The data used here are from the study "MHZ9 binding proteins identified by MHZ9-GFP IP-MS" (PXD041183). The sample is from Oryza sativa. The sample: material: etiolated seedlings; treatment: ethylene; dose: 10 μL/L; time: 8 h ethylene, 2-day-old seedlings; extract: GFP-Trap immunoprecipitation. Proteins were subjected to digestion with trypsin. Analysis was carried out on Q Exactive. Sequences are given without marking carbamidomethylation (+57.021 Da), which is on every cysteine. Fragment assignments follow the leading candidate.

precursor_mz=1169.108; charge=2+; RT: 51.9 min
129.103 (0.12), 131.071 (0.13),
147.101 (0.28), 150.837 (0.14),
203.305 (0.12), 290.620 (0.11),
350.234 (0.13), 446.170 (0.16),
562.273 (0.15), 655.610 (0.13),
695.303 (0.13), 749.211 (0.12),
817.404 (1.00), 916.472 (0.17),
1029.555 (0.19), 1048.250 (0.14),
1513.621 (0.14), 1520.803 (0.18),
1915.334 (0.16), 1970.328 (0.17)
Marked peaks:
ion	m/z
y9	817.404
y10 +V	916.472
y11 +L	1029.555
b4	446.170
b14	1520.803
y1-H2O	129.103
First choice: ICDGILALLDSHLVPSAGAAESK (prob. 0.60)
Measured neutral mass: 2336.201 Da